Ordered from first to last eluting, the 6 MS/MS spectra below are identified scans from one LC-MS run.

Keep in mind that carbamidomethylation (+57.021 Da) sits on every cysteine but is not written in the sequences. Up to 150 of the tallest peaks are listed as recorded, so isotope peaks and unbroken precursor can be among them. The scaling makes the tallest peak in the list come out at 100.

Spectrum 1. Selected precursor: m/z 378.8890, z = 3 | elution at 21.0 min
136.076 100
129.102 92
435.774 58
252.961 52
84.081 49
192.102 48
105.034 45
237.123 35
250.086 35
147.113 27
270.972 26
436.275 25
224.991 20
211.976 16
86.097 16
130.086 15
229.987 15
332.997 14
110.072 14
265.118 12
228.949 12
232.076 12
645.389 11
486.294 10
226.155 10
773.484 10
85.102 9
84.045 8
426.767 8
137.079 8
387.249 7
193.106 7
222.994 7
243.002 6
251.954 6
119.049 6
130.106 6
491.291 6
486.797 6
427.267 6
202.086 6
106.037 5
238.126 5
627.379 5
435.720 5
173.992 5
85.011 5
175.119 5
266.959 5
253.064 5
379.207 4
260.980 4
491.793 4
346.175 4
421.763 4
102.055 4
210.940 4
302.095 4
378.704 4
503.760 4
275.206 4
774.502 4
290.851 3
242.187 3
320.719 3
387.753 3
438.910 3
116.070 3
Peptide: YTPKEQLKK (prob. 99%)
Calculated monoisotopic mass: 1133.6445 Da; Precursor error: +0.6 ppm; Cleavages seen: 6 of 8; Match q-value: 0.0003
Matched peaks: 84.045 imm. E-H2O, 84.081 imm. K-NH3, 86.097 imm. L/I, 102.055 imm. E, 129.102 y1-H2O, 130.086 y1-NH3, 130.106 y1-H2O M+1, 136.076 imm. Y, 137.079 imm. Y M+1, 147.113 y1, 237.123 a2, 238.126 a2 M+1, 265.118 b2, 275.206 y2, 290.851 y7^3, 387.249 y6^2, 387.753 y6^2 M+1, 426.767 y7-H2O^2, 427.267 y7-H2O^2 M+1, 435.774 y7^2, 436.275 y7^2 M+1, 486.294 y8^2, 486.797 y8^2 M+1, 627.379 y5-H2O, 645.389 y5, 773.484 y6

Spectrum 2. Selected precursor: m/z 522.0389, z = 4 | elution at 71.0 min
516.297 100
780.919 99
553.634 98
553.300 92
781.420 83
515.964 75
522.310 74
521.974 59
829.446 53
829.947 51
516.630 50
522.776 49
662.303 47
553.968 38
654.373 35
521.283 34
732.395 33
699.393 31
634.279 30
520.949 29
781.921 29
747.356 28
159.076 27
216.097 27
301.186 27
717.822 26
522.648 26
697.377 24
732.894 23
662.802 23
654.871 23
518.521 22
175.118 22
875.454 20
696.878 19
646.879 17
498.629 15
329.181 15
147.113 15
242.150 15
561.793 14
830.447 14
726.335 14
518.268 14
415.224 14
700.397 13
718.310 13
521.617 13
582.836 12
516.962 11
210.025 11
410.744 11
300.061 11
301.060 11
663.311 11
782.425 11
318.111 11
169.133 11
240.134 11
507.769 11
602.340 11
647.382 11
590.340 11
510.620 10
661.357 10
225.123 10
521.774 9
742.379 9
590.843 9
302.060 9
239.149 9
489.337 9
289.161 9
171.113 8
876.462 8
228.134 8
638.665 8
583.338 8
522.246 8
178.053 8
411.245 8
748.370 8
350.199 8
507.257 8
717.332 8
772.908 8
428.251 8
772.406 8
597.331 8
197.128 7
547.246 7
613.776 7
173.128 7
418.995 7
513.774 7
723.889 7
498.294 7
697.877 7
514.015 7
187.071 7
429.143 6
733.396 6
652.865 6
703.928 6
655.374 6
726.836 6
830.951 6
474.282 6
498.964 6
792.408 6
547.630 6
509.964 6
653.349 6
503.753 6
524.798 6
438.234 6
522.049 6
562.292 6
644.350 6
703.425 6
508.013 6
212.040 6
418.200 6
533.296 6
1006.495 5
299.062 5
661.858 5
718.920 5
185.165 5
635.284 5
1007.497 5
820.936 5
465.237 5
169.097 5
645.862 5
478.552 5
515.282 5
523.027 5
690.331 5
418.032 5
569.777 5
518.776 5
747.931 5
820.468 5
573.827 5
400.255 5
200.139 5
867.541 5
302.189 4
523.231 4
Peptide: TGGIVPPAAQQLHRENIQR (prob. 99%)
Calculated monoisotopic mass: 2084.1239 Da; Precursor error: +1.2 ppm; Cleavages seen: 11 of 18; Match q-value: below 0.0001; Taxon: Homo sapiens
Matched peaks: 159.076 b2, 175.118 y1, 216.097 b3, 228.134 int(GGI), 240.134 int(PAA), 301.186 a4, 302.189 a4 M+1, 329.181 b4, 400.255 a5, 428.251 b5, 533.296 y8^2, 553.300 y14^3, 553.634 y14^3 M+1, 553.968 y14^3 M+2, 597.331 y9^2, 661.357 y10^2, 661.858 y10^2 M+1, 696.878 y11^2, 697.377 y11^2 M+1, 697.877 y11^2 M+2, 732.395 y12^2, 732.894 y12^2 M+1, 733.396 y12^2 M+2, 772.406 y13-NH3^2, 772.908 y13-NH3^2 M+1, 780.919 y13^2, 781.420 y13^2 M+1, 781.921 y13^2 M+2, 782.425 y13^2 M+3, 820.936 y14-NH3^2, 829.446 y14^2, 829.947 y14^2 M+1, 830.447 y14^2 M+2, 830.951 y14^2 M+3, 875.454 b10-NH3, 876.462 b10-NH3 M+1

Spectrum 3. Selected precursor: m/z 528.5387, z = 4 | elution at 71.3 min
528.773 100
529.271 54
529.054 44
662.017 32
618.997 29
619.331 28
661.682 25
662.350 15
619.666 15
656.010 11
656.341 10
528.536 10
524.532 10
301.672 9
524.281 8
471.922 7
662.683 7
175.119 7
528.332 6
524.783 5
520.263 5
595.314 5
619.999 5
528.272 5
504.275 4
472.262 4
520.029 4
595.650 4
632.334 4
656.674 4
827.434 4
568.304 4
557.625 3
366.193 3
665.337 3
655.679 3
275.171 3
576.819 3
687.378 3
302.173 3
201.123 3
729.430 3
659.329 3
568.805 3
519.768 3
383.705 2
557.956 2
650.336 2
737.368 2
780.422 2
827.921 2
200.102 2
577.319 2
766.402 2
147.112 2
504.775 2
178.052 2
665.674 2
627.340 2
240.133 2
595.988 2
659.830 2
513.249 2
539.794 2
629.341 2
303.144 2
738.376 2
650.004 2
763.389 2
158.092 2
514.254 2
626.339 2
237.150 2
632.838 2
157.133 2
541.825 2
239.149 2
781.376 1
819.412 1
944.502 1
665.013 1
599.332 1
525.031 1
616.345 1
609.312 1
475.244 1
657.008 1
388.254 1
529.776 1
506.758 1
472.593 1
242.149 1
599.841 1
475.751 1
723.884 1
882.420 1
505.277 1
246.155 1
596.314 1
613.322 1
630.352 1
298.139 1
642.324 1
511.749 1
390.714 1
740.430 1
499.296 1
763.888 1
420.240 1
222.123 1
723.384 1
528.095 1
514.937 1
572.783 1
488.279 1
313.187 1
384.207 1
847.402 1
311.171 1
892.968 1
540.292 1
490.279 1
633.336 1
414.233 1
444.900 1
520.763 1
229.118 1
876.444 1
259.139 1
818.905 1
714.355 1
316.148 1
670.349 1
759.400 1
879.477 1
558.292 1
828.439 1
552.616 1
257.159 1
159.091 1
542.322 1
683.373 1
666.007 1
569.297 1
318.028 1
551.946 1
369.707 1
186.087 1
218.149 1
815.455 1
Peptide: KQAIQELRANVEEERAAR (prob. 99%)
Calculated monoisotopic mass: 2110.1243 Da; Precursor error: +0.7 ppm; Cleavages seen: 13 of 17; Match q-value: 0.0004; Taxon: Homo sapiens
Matched peaks: 158.092 y1-NH3, 175.119 y1, 186.087 int(AN), 200.102 int(QA), 201.123 int(VE-CO), 229.118 int(VE), 237.150 y4^2, 239.149 b2-H2O, 240.133 b2-NH3, 242.149 int(IQ), 246.155 y2, 257.159 b2, 301.672 y5^2, 302.173 y5^2 M+1, 311.171 b3-NH3, 313.187 int(QAI), 366.193 y6^2, 471.922 y12^3, 514.937 y13^3, 524.281 precursor-NH3^4, 524.532 precursor-NH3^4 M+1, 524.783 precursor-NH3^4 M+2, 525.031 precursor-NH3^4 M+3, 528.536 precursor^4, 557.625 y14^3, 557.956 y14^3 M+1, 558.292 y14^3 M+2, 568.304 b10-NH3^2, 568.805 b10-NH3^2 M+1, 572.783 y10^2, 576.819 b10^2, 577.319 b10^2 M+1, 595.314 y15^3, 595.650 y15^3 M+1, 595.988 y15^3 M+2, 618.997 y16^3, 619.331 y16^3 M+1, 619.666 y16^3 M+2, 619.999 y16^3 M+3, 642.324 y11-NH3^2, 661.682 y17^3, 662.017 y17^3 M+1, 662.350 y17^3 M+2, 662.683 y17^3 M+3, 714.355 y6-NH3, 763.389 y13-NH3^2, 763.888 y13-NH3^2 M+1

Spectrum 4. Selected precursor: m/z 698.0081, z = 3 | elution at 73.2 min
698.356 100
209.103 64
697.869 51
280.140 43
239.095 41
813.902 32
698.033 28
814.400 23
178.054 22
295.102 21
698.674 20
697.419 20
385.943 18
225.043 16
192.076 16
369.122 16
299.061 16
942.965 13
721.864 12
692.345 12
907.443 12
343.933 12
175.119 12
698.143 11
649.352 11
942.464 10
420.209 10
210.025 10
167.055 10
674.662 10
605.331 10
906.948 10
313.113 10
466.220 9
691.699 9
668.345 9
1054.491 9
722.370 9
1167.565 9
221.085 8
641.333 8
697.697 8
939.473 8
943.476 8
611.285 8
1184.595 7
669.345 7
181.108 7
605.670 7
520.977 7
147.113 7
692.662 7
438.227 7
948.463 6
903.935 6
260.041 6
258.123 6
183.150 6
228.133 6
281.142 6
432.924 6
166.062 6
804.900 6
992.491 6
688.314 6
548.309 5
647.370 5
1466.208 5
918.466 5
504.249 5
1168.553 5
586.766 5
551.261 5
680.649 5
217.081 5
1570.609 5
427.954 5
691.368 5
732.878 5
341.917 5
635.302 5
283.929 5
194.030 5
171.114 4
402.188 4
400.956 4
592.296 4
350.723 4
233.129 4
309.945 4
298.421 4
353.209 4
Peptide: AHAWPSPYKDYEVKKEGS (prob. 99%)
Calculated monoisotopic mass: 2091.0062 Da; Precursor error: -1.8 ppm; Cleavages seen: 9 of 17; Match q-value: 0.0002; Taxon: Homo sapiens
Matched peaks: 181.108 a2, 209.103 b2, 280.140 b3, 281.142 b3 M+1, 420.209 y4, 438.227 a4, 466.220 b4, 548.309 y5, 647.370 y6, 692.345 precursor-NH3^3, 721.864 y12^2, 722.370 y12^2 M+1, 804.900 y14-H2O^2, 813.902 y14^2, 814.400 y14^2 M+1, 906.948 y15^2, 907.443 y15^2 M+1, 939.473 y8, 942.464 y16^2, 942.965 y16^2 M+1, 1054.491 y9

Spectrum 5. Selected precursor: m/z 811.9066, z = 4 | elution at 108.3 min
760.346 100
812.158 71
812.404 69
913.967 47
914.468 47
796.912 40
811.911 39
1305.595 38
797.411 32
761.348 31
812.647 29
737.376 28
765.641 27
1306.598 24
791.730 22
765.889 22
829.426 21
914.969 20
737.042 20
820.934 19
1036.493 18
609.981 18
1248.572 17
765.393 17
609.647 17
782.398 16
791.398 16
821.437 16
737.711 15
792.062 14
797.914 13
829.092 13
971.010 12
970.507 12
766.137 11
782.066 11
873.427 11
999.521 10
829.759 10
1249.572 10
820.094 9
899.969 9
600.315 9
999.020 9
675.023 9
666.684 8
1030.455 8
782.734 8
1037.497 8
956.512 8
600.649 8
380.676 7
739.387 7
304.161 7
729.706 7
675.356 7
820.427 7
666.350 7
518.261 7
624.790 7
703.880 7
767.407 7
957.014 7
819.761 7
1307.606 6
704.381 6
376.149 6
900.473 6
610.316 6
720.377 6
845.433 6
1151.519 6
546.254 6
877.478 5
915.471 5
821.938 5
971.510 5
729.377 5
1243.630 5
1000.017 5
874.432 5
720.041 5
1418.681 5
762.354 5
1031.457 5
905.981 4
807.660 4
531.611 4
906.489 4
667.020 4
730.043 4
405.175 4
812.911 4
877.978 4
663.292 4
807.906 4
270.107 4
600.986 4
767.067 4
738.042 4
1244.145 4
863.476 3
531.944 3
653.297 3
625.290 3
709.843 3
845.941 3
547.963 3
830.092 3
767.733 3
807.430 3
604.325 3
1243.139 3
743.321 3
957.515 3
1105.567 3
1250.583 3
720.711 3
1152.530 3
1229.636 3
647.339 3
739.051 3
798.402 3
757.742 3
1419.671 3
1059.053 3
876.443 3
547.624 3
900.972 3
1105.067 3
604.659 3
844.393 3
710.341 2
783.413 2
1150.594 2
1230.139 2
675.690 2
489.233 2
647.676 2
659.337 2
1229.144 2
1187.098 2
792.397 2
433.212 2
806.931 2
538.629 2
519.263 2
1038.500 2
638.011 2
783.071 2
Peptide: ADFREPNAEVPRPIPHIGPDYIPTEEER (prob. 99%)
Calculated monoisotopic mass: 3243.5949 Da; Precursor error: +0.7 ppm; Cleavages seen: 14 of 27; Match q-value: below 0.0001; Taxon: Homo sapiens
Matched peaks: 270.107 int(GPD), 304.161 y2, 376.149 int(PDY), 380.676 y6^2, 489.233 int(PDYI), 531.611 b14^3, 531.944 b14^3 M+1, 609.647 b16^3, 609.981 b16^3 M+1, 610.316 b16^3 M+2, 624.790 y10^2, 625.290 y10^2 M+1, 647.339 b17^3, 647.676 b17^3 M+1, 653.297 y11^2, 663.292 y5, 666.350 b18^3, 666.684 b18^3 M+1, 667.020 b18^3 M+2, 709.843 y12^2, 710.341 y12^2 M+1, 737.042 b20^3, 737.376 b20^3 M+1, 737.711 b20^3 M+2, 738.042 b20^3 M+3, 743.321 y6-NH3, 760.346 y6, 761.348 y6 M+1, 762.354 y6 M+2, 765.393 y26^4, 765.641 y26^4 M+1, 765.889 y26^4 M+2, 766.137 y26^4 M+3, 782.066 y20^3, 782.398 y20^3 M+1, 782.734 y20^3 M+2, 783.071 y20^3 M+3, 791.398 b21^3, 791.730 b21^3 M+1, 792.062 b21^3 M+2, 792.397 b21^3 M+3, 796.912 b14^2, 797.411 b14^2 M+1, 797.914 b14^2 M+2, 829.092 b22^3, 829.426 b22^3 M+1, 829.759 b22^3 M+2, 830.092 b22^3 M+3, 845.433 b15^2, 845.941 b15^2 M+1, 873.427 y7, 874.432 y7 M+1, 913.967 b16^2, 914.468 b16^2 M+1, 914.969 b16^2 M+2, 915.471 b16^2 M+3, 970.507 b17^2, 971.010 b17^2 M+1, 971.510 b17^2 M+2, 999.020 b18^2, 999.521 b18^2 M+1, 1000.017 b18^2 M+2, 1030.455 b9, 1031.457 b9 M+1, 1036.493 y8, 1037.497 y8 M+1, 1038.500 y8 M+2, 1105.067 b20^2, 1105.567 b20^2 M+1, 1151.519 y9, 1152.530 y9 M+1, 1243.139 b22^2, 1243.630 b22^2 M+1, 1248.572 y10, 1249.572 y10 M+1, 1250.583 y10 M+2, 1305.595 y11, 1306.598 y11 M+1, 1307.606 y11 M+2, 1418.681 y12

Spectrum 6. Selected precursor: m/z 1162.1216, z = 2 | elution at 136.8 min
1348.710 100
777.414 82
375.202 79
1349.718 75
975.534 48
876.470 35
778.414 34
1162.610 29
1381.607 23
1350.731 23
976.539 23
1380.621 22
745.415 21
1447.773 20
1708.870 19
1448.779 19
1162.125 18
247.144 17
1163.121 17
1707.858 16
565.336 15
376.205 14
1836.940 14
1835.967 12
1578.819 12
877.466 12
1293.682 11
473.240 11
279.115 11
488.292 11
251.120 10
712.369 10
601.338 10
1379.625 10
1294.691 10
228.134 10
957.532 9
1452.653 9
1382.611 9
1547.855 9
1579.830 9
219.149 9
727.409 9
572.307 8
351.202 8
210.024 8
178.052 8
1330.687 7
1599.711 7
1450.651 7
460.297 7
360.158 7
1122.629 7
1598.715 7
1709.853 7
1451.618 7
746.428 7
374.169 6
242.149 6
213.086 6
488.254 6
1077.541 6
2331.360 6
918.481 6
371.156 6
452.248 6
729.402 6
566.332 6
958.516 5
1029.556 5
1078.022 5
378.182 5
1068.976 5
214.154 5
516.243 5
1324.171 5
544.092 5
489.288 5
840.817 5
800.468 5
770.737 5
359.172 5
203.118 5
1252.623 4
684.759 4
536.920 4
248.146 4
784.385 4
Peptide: FVQIKEMVPEFVVPDLTGFK (prob. 99%)
Calculated monoisotopic mass: 2322.2334 Da; Precursor error: -2.0 ppm; Cleavages seen: 14 of 19; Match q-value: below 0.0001
Matched peaks: 213.086 int(PD), 214.154 int(QI-CO), 219.149 a2, 228.134 int(VQ), 242.149 int(QI), 247.144 b2, 248.146 b2 M+1, 351.202 y3, 360.158 int(EMV), 374.169 int(PEF), 375.202 b3, 376.205 b3 M+1, 452.248 y4, 473.240 int(VPEF), 488.254 int(KEMV), 488.292 b4, 565.336 y5, 572.307 int(PEFVV), 727.409 b6-H2O, 745.415 b6, 777.414 y7, 778.414 y7 M+1, 876.470 b7, 877.466 b7 M+1, 918.481 y16^2, 957.532 b8-H2O, 958.516 b8-NH3, 975.534 b8, 976.539 b8 M+1, 1122.629 y10, 1162.125 precursor^2, 1330.687 b11-H2O, 1348.710 b11, 1349.718 b11 M+1, 1350.731 b11 M+2, 1447.773 b12, 1448.779 b12 M+1, 1578.819 y14, 1579.830 y14 M+1, 1707.858 y15, 1708.870 y15 M+1, 1835.967 y16

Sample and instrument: Species in the dataset: Homo sapiens and Mus musculus. Digestion: trypsin. Instrument: Q Exactive.